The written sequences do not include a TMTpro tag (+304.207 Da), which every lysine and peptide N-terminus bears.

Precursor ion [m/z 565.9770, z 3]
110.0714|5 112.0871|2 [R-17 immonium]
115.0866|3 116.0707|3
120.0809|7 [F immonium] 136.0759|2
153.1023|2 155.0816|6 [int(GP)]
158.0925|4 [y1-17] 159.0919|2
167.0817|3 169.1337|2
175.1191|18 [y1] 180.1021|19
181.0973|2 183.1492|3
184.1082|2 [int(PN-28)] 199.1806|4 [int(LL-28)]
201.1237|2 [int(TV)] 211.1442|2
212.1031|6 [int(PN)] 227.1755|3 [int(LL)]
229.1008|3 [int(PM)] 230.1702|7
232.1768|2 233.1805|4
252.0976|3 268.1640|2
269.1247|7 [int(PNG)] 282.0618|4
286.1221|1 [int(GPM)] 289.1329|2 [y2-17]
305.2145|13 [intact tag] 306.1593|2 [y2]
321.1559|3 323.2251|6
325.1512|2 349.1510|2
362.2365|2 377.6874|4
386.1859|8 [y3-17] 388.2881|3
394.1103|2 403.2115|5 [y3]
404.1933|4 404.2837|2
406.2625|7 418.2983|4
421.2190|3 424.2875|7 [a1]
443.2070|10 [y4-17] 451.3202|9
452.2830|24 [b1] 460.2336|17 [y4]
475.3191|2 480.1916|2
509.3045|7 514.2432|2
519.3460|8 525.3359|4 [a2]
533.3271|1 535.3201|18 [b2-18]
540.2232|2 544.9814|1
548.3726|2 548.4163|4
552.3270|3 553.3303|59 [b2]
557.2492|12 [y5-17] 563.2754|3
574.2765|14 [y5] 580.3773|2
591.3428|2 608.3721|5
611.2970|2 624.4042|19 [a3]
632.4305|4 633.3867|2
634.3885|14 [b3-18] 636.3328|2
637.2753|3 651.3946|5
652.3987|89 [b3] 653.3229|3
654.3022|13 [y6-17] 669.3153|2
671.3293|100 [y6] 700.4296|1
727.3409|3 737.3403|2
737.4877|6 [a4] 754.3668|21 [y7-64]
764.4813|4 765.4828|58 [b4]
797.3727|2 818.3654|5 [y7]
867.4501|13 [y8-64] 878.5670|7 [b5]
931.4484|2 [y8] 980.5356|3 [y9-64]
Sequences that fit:
1) FTVLLM[+15.9949]PNGPMR [0.99]
PTMs: oxidation on M6 | Elemental formula: C70[13C]7H127N17[15N]2O19S2 | Mass error: -4.8 ppm | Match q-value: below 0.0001 | Protein match: Proliferation-associated protein 2G4 (PA2G4, Q9UQ80) | Residues: 321-332 | Taxon: Homo sapiens | Residues whose order the peaks leave open: none

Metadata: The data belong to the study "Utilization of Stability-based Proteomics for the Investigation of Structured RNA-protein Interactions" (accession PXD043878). Origin (species): Homo sapiens. Conditions of this sample: strain: LNCaP; material: nuclear lysate. Digestion: trypsin. Acquisition: HCD on Orbitrap Exploris 480.